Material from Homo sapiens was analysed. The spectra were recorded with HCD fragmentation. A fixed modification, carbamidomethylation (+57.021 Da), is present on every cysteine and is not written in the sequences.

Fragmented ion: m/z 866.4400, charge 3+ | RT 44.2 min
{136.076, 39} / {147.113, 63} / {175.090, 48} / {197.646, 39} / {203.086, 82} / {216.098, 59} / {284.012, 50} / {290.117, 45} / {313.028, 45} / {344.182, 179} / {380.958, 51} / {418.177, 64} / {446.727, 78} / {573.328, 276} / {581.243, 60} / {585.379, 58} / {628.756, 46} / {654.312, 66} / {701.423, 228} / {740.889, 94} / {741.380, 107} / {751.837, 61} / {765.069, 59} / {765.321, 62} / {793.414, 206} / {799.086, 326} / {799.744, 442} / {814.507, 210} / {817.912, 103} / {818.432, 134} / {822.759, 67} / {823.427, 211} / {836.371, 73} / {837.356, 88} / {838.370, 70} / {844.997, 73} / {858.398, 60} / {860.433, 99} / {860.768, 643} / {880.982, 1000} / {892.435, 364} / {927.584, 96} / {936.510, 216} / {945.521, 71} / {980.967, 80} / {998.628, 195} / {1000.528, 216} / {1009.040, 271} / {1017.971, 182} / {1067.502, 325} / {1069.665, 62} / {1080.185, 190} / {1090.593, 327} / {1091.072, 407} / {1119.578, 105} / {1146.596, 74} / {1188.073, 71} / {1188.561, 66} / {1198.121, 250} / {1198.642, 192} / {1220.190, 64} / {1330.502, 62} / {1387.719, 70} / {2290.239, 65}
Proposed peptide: MASQYQQPHENDVAALLKPISEK - 99%
Modifications: none; Elemental formula: C113H181N31O37S; Monoisotopic mass: 2596.2955 Da; Mass error: +1.0 ppm; Intensity explained: 46%; Cleavages seen: 13 of 22; Source protein: Adenylyl cyclase-associated protein 2 (CAP2, P40123); Protein's organism: Homo sapiens; Measured neutral mass: 2596.298 Da; Residues the ladder does not order: P8-V13, P19-E22
Fragment annotation:
{136.076, 39} "imm. Y" / {147.113, 63} "y1" / {175.090, 48} "a2" / {197.646, 39} "unknown" / {203.086, 82} "b2" / {216.098, 59} "internal-SQ" / {284.012, 50} "unknown" / {290.117, 45} "b3" / {313.028, 45} "unknown" / {344.182, 179} "unknown" / {380.958, 51} "unknown" / {418.177, 64} "b4" / {446.727, 78} "unknown" / {573.328, 276} "y5" / {581.243, 60} "b5" / {585.379, 58} "unknown" / {628.756, 46} "unknown" / {654.312, 66} "unknown" / {701.423, 228} "y6" / {740.889, 94} "unknown" / {741.380, 107} "unknown" / {751.837, 61} "unknown" / {765.069, 59} "unknown" / {765.321, 62} "unknown" / {793.414, 206} "unknown" / {799.086, 326} "y21(3+)" / {799.744, 442} "unknown" / {814.507, 210} "y7" / {817.912, 103} "unknown" / {818.432, 134} "unknown" / {822.759, 67} "y22(3+)" / {823.427, 211} "unknown" / {836.371, 73} "unknown" / {837.356, 88} "b7" / {838.370, 70} "unknown" / {844.997, 73} "unknown" / {858.398, 60} "unknown" / {860.433, 99} "precursor-H2O(3+)" / {860.768, 643} "precursor-NH3(3+)" / {880.982, 1000} "y16(2+)" / {892.435, 364} "unknown" / {927.584, 96} "y8" / {936.510, 216} "unknown" / {945.521, 71} "unknown" / {980.967, 80} "unknown" / {998.628, 195} "y9" / {1000.528, 216} "y18-NH3(2+)" / {1009.040, 271} "y18(2+)" / {1017.971, 182} "unknown" / {1067.502, 325} "unknown" / {1069.665, 62} "y10" / {1080.185, 190} "unknown" / {1090.593, 327} "unknown" / {1091.072, 407} "unknown" / {1119.578, 105} "unknown" / {1146.596, 74} "unknown" / {1188.073, 71} "unknown" / {1188.561, 66} "unknown" / {1198.121, 250} "y21(2+)" / {1198.642, 192} "unknown" / {1220.190, 64} "unknown" / {1330.502, 62} "unknown" / {1387.719, 70} "unknown" / {2290.239, 65} "unknown"